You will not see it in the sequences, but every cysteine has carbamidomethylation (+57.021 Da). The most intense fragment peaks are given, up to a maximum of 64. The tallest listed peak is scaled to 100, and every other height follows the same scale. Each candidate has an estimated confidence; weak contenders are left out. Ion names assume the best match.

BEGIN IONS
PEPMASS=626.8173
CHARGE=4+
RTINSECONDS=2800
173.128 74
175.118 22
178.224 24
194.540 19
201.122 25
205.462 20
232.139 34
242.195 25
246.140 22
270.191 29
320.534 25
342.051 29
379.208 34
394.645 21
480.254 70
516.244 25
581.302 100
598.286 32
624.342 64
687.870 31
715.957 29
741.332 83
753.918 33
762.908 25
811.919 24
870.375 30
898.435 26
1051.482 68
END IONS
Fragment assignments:
ion	m/z
y1	175.118
y2	232.139
a2	242.195
b2	270.191
y3	379.208
y4	480.254
y5	581.302
b5	624.342
b12-H2O²⁺	687.870
y6	741.332
y7	870.375
Suggested sequence: RLPEQPEKLAETLEECTTFGR
Conf.: 0.90
Modified residues: only the fixed ones | Monoisotopic mass: 2503.2377 Da | Precursor mass error: +1.0 ppm | Intensity explained: 50% | Bond coverage: 9 of 20 | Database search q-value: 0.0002 | Measured neutral mass: 2503.240 Da

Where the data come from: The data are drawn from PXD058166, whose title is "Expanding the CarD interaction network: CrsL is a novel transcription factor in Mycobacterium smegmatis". organism=Mycolicibacterium smegmatis. Proteolytic enzyme: trypsin. The fragmentation method was HCD, and the measurements were made on Orbitrap Fusion Lumos.